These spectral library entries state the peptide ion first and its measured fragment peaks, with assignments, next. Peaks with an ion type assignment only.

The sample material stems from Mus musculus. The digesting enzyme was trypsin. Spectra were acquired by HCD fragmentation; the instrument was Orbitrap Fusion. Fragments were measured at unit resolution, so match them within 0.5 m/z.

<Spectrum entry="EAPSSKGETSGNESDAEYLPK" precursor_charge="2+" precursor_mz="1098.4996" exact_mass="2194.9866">
<MZ>129.1 136.1 147.1 226.1 244.2 357.2 454.3 520.3 521.3 649.3 720.5 738.9 774.4 786.4 838.8 862.8 906.6 922.5 998.7 1089.7 1222.5 1309.7 1310.7 1410.7 1596.8</MZ>
<I>1820 644 778 1075 6436 1670 554 977 396 654 1724 1005 708 1309 1458 1403 1304 1067 9733 9999 1158 788 778 1137 385</I>
<ion>"y1-18" "imm. Y" "y1" "y2-18" "y2" "y3" "b5-18" "y4" "y4 13C" "y5" "y6" "b15(2+)" "b16(2+)" "b8" "b17(2+)" "y16(2+)" "y17(2+)" "y8" "y19(2+)" "prec-18(2+)" "y11" "y12" "y12 13C" "y13" "y15"</ion>
</Spectrum>
Confidence: 99%

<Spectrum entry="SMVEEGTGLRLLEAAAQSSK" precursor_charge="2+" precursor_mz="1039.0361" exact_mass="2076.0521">
<MZ>129.1 147.2 216.1 219.1 234.2 300.2 303.2 321.2 449.3 520.4 558.4 591.6 662.4 779.6 999.6 1286.8 1325.8</MZ>
<I>9999 4889 2943 3060 4013 2901 3709 6568 3049 4827 3307 3477 4013 3538 4934 3485 3022</I>
<ion>"y1-18" "y1" "y2-18" "b2" "y2" "b3-18" "y3-18" "y3" "y4" "y5" "b5-18" "y6" "y7" "b15(2+)" "y10-18" "y12 or b12" "y13-18"</ion>
</Spectrum>
Confidence: 99%